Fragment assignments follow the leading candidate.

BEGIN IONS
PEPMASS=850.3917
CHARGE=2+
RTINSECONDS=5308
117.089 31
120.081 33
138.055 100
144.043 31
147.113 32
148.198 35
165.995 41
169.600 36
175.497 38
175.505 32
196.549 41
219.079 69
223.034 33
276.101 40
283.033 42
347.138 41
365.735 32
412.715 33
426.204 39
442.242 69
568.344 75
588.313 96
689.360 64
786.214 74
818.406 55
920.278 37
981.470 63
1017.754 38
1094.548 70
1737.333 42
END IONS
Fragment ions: y1 = 147.113, y5 = 588.313, y6 = 689.360, y7 = 818.406, y8 = 981.470, y9 = 1094.548, b2 = 219.079, b3 = 347.138
Match: AM[+15.9949]QMQLYETPTGWK
Confidence in the match: 99%
Modifications: oxidation on M2 | Molecular formula: C75H114N18O23S2 | Mass error: -3.4 ppm | Explained intensity: 34% | Species: Sparus aurata | Observed mass: 1698.769 Da | Residues the ladder does not order: A1-M2, M4-Q5, P10-W13

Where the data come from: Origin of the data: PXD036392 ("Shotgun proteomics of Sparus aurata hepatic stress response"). Taxonomy: Sparus aurata. Digestion was done with trypsin. The mass spectrometer used for acquisition was Q Exactive.